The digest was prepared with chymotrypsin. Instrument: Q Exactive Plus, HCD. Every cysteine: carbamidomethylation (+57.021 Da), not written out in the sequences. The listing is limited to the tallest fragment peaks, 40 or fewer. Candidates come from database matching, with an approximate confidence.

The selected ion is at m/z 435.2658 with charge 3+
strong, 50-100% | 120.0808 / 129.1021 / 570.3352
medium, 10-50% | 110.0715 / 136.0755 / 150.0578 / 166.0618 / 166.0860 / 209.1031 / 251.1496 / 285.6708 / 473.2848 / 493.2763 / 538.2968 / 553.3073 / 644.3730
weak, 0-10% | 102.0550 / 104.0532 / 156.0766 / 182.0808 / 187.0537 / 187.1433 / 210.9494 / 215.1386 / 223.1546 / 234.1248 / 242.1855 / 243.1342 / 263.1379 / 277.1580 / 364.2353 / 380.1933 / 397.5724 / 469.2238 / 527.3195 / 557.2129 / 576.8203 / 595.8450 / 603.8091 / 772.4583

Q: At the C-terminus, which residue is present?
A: N (asparagine).

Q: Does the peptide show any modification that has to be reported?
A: No reportable modification.

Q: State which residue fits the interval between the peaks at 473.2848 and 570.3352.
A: A gap of 97.0504 fits proline (P), residue mass 97.0528.

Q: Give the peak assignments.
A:
y4	473.2848
y5 +P	570.3352
y5++	285.6708
y9++	527.3195
y10++ +H	595.8450
y10+++	397.5724
b2 +IH	251.1496
b3 +L	364.2353
b4 +E	493.2763
y5-NH3	553.3073
y5-NH3++	277.1580
a2	223.1546
HLE internal	380.1933
imm. E	102.0550
imm. H	110.0715

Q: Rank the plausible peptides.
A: IHLEIKPAIRN - 99%